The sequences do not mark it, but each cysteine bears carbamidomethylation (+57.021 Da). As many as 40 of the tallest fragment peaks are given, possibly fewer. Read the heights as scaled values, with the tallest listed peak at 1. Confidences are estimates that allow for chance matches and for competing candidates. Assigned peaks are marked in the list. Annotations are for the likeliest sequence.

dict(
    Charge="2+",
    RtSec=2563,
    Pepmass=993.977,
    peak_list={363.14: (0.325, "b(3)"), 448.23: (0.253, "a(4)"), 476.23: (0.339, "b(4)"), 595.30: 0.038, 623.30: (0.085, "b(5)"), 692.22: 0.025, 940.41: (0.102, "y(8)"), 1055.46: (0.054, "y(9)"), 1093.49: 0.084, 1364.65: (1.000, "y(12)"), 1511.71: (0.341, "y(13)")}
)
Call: [-17.0265]-QHNIFPLVDGFGEYDPR
Match probability: 90%
Monoisotopic mass: 1985.9272 Da; Order taken from the database: Q1-N3, P6-V8, G10-R17

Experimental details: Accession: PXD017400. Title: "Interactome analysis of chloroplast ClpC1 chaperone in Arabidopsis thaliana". Origin (species): Arabidopsis thaliana. The sample: material: rosette leaf, StrepTactin affinity eluate. The protein sample was treated with trypsin for digestion. What were the spectra measured on? Q Exactive.